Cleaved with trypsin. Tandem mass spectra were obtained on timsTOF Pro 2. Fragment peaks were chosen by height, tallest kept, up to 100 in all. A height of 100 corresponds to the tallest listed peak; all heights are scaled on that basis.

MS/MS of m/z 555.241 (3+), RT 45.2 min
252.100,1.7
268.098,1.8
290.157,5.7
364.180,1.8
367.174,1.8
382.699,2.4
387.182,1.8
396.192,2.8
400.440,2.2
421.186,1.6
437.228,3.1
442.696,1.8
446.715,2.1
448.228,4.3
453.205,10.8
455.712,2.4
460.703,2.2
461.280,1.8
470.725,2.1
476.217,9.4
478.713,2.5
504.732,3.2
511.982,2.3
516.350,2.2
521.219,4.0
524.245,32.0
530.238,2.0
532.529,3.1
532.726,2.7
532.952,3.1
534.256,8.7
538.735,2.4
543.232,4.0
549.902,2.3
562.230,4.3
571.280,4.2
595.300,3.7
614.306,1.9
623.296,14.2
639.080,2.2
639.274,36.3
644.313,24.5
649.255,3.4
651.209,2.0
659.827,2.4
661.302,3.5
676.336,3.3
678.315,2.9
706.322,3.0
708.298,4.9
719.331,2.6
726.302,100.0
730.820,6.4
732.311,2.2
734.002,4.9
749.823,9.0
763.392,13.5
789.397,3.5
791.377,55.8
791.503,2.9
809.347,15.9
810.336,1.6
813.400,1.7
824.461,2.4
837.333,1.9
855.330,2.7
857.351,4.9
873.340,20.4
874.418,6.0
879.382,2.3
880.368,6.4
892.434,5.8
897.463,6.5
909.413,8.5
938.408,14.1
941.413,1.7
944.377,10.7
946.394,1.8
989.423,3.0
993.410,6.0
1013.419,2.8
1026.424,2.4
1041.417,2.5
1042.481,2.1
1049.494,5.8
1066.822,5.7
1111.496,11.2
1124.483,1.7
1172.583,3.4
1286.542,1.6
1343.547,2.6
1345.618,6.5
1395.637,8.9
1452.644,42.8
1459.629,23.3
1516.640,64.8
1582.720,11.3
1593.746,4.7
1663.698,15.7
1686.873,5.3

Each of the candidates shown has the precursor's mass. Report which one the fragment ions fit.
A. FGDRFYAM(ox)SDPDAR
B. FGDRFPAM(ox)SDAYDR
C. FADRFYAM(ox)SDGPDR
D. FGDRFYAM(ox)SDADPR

B
Matched b and y ions per candidate: 6 for A, 15 for B, 2 for C and 7 for D.

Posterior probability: 99%
Ion assignments:
396.192  b7++
448.228  a4
453.205  y3
460.703  b8-H2O++
476.217  b4
521.219  y9++
524.245  y4
562.230  b10-NH3++
595.300  a5
623.296  b5
639.274  y5
708.298  y6-H2O
726.302  y6
749.823  y13-H2O++
791.377  b7
855.330  y7-H2O
873.340  y7
874.418  b8-CH4SO
938.408  b8
944.377  y8
1041.417  y9
1452.644  y13-CH4SO
1459.629  y12
1516.640  y13